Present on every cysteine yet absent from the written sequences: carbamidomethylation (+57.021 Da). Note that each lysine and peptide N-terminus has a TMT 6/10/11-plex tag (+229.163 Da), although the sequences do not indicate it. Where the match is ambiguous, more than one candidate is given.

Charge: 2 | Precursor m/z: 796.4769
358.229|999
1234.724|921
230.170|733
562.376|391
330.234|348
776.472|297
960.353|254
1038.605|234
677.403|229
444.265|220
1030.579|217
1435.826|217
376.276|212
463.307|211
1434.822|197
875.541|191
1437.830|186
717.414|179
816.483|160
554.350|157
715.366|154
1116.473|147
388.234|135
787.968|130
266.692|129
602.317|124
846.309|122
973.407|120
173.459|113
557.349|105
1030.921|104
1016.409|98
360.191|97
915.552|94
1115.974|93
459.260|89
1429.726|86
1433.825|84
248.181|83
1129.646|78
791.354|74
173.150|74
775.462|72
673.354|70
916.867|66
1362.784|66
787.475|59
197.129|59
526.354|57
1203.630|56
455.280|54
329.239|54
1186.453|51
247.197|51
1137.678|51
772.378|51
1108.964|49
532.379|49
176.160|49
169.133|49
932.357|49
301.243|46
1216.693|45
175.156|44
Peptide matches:
1. QPVYVVDVSK (0.99)
Mods: only the fixed ones; Elemental formula: C68[13C]8H124N14[15N]2O20; Theoretical neutral mass: 1590.9387 Da; Precursor error: +0.4 ppm; Matched intensity: 63%; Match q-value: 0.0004; Source protein: NADH dehydrogenase [ubiquinone] 1 alpha subcomplex subunit 9, mitochondrial (NDUFA9, Q16795); Residues: 238-247; Taxon: Homo sapiens; Order not shown by the fragments: none
Fragment annotation: 169.133 (int. PV-28); 197.129 (int. PV); 230.170 (intact tag); 330.234 (a1); 358.229 (b1); 360.191 (int. PVY); 376.276 (y1); 455.280 (b2); 459.260 (int. PVYV); 463.307 (y2); 526.354 (a3); 554.350 (b3); 562.376 (y3); 673.354 (int. PVYVVD); 677.403 (y4); 717.414 (b4); 776.472 (y5); 787.475 (prec-18(2+)); 787.968 (prec-17(2+)); 816.483 (b5); 875.541 (y6); 915.552 (b6); 1030.579 (b7); 1038.605 (y7); 1129.646 (b8); 1137.678 (y8); 1234.724 (y9)

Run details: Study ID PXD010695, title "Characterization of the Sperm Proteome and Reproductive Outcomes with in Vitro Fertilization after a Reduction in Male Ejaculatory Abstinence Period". The sample derives from Homo sapiens. enzyme=trypsin. Instrument = Orbitrap Fusion; fragmentation = HCD.